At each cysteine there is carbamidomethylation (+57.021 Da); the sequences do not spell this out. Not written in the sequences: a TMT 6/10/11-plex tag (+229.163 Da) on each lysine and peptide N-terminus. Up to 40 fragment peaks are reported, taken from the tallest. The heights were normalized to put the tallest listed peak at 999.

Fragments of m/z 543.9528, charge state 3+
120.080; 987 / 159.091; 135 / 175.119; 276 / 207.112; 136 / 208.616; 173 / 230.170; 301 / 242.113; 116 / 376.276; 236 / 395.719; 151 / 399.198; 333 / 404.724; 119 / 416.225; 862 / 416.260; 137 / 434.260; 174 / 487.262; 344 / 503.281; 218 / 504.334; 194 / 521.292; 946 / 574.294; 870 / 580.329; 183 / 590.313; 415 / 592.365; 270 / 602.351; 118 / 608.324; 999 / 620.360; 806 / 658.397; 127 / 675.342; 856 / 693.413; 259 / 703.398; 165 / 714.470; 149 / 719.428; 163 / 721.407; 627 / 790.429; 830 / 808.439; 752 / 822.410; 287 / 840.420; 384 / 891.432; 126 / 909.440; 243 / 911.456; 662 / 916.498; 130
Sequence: GFSSLSFTSAPGSR 0.99
Modifications: only the fixed ones | Chemical formula: C69[13C]4H113N18[15N]O23 | Monoisotopic mass: 1628.8361 Da | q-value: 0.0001
Peak annotations: 608.324 is b4, 120.080 is imm(F), 521.292 is b3, 574.294 is y6, 416.225 is y4, 675.342 is y7, 790.429 is b6-H2O, 808.439 is b6, 721.407 is b5, 590.313 is b4-H2O, 487.262 is y5, 399.198 is y4-NH3, 230.170 is whole tag, 822.410 is y8, 175.119 is y1, 693.413 is a5, 909.440 is y9, 503.281 is b3-H2O, 580.329 is a4, 434.260 is b2, 208.616 is y4²⁺, 703.398 is b5-H2O, 891.432 is y9-H2O, 242.113 is int(PGS)

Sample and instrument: The sample was sourced from Felis catus. Recorded for this sample: material: kidney medulla. The protease here was trypsin. Instrument: Orbitrap Fusion Lumos.